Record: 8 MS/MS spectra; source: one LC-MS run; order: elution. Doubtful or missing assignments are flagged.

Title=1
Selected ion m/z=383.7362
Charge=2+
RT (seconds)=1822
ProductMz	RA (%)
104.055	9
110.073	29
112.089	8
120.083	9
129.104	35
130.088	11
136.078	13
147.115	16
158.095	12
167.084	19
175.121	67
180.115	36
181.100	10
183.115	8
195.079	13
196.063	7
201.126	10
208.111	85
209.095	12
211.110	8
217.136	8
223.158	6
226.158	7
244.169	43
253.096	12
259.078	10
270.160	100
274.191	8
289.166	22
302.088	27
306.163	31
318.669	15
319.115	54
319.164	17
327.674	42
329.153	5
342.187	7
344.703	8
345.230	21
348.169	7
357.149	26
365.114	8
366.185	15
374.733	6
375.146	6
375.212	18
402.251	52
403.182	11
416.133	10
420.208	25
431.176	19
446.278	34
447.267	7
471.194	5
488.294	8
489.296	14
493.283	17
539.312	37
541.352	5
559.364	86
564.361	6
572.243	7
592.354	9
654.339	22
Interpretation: no confident match

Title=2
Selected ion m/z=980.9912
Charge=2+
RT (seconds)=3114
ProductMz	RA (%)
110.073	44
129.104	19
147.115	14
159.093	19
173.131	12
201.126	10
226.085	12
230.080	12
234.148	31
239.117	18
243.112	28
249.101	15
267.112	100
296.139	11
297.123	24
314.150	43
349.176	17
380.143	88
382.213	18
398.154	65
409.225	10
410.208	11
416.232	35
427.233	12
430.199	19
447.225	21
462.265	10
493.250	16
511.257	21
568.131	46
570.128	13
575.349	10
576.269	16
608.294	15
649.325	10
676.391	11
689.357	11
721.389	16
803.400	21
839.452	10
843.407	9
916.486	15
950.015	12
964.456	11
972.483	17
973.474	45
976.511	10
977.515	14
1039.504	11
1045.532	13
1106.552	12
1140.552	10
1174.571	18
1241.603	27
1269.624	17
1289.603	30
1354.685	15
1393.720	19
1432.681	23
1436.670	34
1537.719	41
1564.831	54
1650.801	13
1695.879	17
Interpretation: SLNDVYYEHYFLPSGR via the M+1 peak - toss-up
Matched peaks:
H immonium 110.073
a2 173.131
b2 201.126
y4 416.232
b4 430.199
b5-H2O 511.257
y6 676.391
y7 839.452
y8 976.511
y8 isotope 977.515

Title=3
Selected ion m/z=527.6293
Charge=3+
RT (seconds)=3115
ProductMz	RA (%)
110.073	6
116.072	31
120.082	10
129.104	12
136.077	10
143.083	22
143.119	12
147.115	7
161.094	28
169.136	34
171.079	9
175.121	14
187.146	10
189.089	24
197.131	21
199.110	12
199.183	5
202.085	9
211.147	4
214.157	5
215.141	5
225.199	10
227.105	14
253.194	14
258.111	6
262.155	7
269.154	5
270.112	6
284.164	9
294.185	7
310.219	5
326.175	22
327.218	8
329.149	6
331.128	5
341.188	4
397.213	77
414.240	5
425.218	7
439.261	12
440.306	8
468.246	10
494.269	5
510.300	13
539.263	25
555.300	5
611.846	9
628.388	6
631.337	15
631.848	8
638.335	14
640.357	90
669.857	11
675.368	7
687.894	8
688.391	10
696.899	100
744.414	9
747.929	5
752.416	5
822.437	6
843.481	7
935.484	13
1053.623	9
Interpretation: STLGLRW(+15.99)LVNYSR - likely
Matched peaks:
Y immonium 136.077
a2 161.094
b2-H2O 171.079
y1 175.121
int TL-CO 187.146
b2 189.089
int TL-H2O 197.131
int TL 215.141
y2 262.155
b3-H2O 284.164
int GLR 327.218
b4-H2O 341.188
y3 425.218
int LGLR 440.306
y7-H2O^2 468.246
y4 539.263
y8^2 555.300
y9^2 611.846
b6 628.388
y10-NH3^2 631.848
y5 638.335
y10^2 640.357
y11-H2O^2 687.894
y11-NH3^2 688.391
y11^2 696.899
y7-H2O 935.484

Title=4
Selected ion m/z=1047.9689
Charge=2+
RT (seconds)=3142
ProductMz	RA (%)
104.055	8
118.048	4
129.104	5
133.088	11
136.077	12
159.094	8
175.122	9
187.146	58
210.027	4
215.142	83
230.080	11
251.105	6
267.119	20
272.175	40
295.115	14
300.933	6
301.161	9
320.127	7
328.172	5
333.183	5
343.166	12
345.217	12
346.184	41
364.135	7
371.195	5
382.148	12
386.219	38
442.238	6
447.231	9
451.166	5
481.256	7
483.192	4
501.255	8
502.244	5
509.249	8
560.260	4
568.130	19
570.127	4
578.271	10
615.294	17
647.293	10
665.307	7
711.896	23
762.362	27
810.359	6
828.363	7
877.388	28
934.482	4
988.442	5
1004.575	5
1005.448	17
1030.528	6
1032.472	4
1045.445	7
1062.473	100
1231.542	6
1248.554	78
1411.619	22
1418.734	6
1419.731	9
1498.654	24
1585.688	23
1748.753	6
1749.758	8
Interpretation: TIMYSSYWGQDFNDNPR via the M+1 peak - near certain
Explained intensity: 77%; Bonds covered: 14 of 16
Matched peaks:
M immonium 104.055
Y immonium 136.077
W immonium 159.094
y1 175.122
a2 187.146
b2 215.142
int ND 230.080
int YS 251.105
int MY-CO 267.119
y2 272.175
int MY 295.115
b3-H2O 328.172
b3 346.184
int MYS-H2O 364.135
int MYS 382.148
y3 386.219
a4 481.256
b4 509.249
b5-H2O 578.271
y5 615.294
b6-H2O 665.307
y6 762.362
b7-H2O 828.363
y7 877.388
y8 1005.448
y9-NH3 1045.445
y9 1062.473
y10 1248.554
y11 1411.619
y12 1498.654
y13 1585.688
y14 1748.753
y14 isotope 1749.758

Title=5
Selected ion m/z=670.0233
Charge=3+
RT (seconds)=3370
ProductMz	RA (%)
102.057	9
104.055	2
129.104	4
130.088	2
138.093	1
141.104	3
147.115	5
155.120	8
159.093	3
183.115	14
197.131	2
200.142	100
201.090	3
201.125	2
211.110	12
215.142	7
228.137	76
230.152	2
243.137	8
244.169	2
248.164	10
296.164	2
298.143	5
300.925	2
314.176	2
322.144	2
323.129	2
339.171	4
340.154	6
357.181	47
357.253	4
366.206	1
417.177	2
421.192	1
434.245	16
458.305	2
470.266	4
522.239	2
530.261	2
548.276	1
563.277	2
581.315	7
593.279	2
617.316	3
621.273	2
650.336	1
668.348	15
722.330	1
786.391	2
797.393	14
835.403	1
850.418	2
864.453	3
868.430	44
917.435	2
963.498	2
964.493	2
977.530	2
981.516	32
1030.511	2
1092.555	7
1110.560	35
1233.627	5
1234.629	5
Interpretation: NMKPLSDMLIENYTPLK via the M+1 peak - very likely
Explained intensity: 6%; Bonds covered: 7 of 16
Matched peaks:
E immonium 102.057
M immonium 104.055
y1-H2O 129.104
y1-NH3 130.088
y1 147.115
y3 357.253
y4 458.305
b7 786.391
y7 864.453
b8 917.435
y8 977.530
b9 1030.511

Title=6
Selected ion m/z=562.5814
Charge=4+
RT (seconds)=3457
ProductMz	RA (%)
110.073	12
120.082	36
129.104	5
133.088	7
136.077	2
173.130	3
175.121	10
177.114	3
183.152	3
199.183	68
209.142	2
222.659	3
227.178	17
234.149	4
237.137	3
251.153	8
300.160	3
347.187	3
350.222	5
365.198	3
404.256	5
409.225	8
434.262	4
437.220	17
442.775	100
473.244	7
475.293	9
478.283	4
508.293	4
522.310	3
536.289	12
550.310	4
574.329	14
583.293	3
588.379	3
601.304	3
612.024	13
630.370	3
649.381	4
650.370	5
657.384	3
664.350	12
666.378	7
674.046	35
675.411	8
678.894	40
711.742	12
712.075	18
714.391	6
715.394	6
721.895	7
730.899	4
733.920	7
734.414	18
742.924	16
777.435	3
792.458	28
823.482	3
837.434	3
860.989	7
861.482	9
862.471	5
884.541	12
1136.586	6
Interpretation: IIADLHVQPFIDPLTEIRR via the M+1 peak - near certain
Explained intensity: 77%; Bonds covered: 12 of 18
Matched peaks:
H immonium 110.073
F immonium 120.082
y1 175.121
a2 199.183
int HV-CO 209.142
y3^2 222.659
b2 227.178
int HV 237.137
int LH 251.153
int IAD 300.160
int LHV 350.222
int HVQ 365.198
y7-NH3^2 434.262
int ADLH 437.220
y7^2 442.775
int PFID 473.244
int LHVQ 478.283
y14^3 574.329
y15^3 612.024
y10^2 630.370
y16^3 650.370
y17^3 674.046
y11^2 678.894
y18^3 711.742
y18^3 isotope 712.075
b13-NH3^2 721.895
y12-H2O^2 733.920
y12-NH3^2 734.414
y12^2 742.924
y13^2 792.458
y14^2 860.989
y7 884.541

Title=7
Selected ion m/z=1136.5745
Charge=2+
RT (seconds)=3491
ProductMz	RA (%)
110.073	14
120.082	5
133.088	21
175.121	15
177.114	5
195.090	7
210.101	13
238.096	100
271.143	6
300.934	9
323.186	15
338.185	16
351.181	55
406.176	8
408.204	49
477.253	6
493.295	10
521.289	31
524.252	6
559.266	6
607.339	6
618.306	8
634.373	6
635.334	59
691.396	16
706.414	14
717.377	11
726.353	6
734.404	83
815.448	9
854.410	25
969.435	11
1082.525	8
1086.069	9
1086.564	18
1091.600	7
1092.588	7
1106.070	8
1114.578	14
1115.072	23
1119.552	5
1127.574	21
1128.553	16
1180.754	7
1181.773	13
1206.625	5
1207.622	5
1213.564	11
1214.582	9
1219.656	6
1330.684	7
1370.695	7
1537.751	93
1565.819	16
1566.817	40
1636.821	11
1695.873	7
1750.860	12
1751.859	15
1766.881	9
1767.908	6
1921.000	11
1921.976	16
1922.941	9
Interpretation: SFNGVAEPVYDYLGGGVQLER via the M+2 peak - likely
Matched peaks:
F immonium 120.082
y1 175.121
b4 406.176
b6-NH3 559.266
y8 815.448
y10 1091.600
y11 1206.625
y11 isotope 1207.622
y14 1565.819
y14 isotope 1566.817
y18 1921.976

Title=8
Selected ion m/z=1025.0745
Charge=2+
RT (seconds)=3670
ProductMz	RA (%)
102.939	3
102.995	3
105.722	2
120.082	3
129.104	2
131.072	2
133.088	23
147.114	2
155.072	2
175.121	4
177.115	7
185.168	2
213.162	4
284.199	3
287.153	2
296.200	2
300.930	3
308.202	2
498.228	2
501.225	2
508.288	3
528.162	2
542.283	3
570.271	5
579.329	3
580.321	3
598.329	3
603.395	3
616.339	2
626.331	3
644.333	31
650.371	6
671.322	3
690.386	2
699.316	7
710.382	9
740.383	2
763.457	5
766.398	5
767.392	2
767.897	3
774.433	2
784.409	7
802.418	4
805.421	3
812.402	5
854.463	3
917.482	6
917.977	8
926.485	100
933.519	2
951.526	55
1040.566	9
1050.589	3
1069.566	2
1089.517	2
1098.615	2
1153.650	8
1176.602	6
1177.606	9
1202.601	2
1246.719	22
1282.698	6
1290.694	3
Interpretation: LVASTGSWPVVPPIPGIDDK via the M+1 peak - very likely
Explained intensity: 34%; Bonds covered: 9 of 19
Matched peaks:
y1-H2O 129.104
y1 147.114
a2 185.168
b2 213.162
b3 284.199
int PVV 296.200
int PPI 308.202
int PGIDD 498.228
b7-H2O 598.329
int PVVPPI 603.395
b7 616.339
y6 644.333
b8-H2O 784.409
b8 802.418
y8 854.463
y9-H2O 933.519
y9 951.526
y10 1050.589
y12 1246.719

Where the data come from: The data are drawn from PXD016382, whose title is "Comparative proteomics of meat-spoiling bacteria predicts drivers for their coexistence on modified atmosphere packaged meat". Recorded for this sample: material: bacterial cells; medium: meat simulation medium; time: exponential growth phase. The peptides result from digestion with trypsin. The measurements used Q Exactive HF-X as the mass spectrometer and HCD for fragmentation.